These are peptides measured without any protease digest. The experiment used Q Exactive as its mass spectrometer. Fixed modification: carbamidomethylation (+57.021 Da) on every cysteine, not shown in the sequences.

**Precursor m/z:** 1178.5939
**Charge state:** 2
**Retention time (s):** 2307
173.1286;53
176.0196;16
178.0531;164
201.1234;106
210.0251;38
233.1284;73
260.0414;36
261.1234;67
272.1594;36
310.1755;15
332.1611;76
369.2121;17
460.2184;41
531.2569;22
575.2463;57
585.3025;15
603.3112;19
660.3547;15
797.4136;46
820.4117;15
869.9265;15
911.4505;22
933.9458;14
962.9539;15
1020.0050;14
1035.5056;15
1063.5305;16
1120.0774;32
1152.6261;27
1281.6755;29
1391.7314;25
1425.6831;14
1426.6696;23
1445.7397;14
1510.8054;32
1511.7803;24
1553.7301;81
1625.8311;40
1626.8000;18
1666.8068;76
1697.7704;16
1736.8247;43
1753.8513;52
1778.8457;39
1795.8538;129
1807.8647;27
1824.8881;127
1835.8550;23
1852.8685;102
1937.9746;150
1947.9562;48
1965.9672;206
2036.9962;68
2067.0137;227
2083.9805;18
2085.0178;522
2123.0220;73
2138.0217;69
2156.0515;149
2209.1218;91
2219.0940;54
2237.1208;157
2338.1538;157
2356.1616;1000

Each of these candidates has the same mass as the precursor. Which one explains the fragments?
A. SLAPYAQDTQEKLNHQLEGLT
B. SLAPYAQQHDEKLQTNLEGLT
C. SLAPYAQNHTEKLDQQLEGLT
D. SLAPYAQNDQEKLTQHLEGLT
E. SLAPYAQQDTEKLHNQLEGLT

The answer is A.

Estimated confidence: 99%
Peak labels: 660.3547 is y6; 797.4136 is y7; 911.4505 is y8; 1152.6261 is y10; 1281.6755 is y11; 1510.8054 is y13; 1625.8311 is y14; 1753.8513 is y15; 2085.0178 is y18; 2156.0515 is y19; 201.1234 is b2; 272.1594 is b3; 369.2121 is b4; 603.3112 is b6; 1445.7397 is b13; 1824.8881 is b16; 1937.9746 is b17; 2067.0137 is b18; 2237.1208 is b20; 1391.7314 is y12-H2O; 1736.8247 is y15-NH3; 2138.0217 is y19-H2O; 585.3025 is b6-H2O; 1807.8647 is b16-NH3; 2219.0940 is b20-H2O; 173.1286 is a2; 2209.1218 is a20; 2356.1616 is precursor; 233.1284 is internal-PY-CO; 261.1234 is internal-PY; 332.1611 is internal-APY; 460.2184 is internal-PYAQ; 575.2463 is internal-PYAQD